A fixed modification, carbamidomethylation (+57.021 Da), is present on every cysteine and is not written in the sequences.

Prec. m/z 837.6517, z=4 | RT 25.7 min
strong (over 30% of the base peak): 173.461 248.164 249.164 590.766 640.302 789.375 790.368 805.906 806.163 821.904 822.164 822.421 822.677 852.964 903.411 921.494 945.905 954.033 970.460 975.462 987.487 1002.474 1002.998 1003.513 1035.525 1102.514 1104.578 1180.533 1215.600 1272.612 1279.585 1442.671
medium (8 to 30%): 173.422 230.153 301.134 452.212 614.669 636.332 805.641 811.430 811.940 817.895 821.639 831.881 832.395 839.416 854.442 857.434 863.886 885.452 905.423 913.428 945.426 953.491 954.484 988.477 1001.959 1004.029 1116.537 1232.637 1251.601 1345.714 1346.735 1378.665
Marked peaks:
mz,ion
248.164,y2 +TK
1104.578,y9
1232.637,y10 +Q
1345.714,y11 +I
811.430,y13++ +YI
953.491,y15++ +HM[Oxidation]
789.375,b6
903.411,b7 +N
452.212,b7++
1180.533,b9 +YN
590.766,b9++
1279.585,b10 +V
640.302,b10++
1442.671,b11 +Y
790.368,b12++ +H
863.886,b13++ +M[Oxidation]
945.426,b14++ +Y
1001.959,b15++ +I
230.153,y2-H2O
1215.600,y10-NH3
921.494,y15-CH4SO++
839.416,b7-CH4SO
1002.474,b8-CH4SO
1378.665,b11-CH4SO
1251.601,a10
Proposed sequence: M[Oxidation]QLREDNYNVYHM[Oxidation]YIIQTENRNELTK - highly likely, 90%
Mods: oxidation on M1 and oxidation on M13; Formula: C143H223N41O48S2; Intensity explained: 37%; Bonds covered: 12 of 25; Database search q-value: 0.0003; From protein: DegT/DnrJ/EryC1/StrS aminotransferase family protein (degT, D5RFH1)

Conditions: The sample derives from Fusobacterium nucleatum subsp. nucleatum ATCC 23726. Recorded for this sample: strain: ATCC 23726. Peptides were generated by digestion with trypsin. Spectra from Orbitrap Fusion, fragmentation method HCD.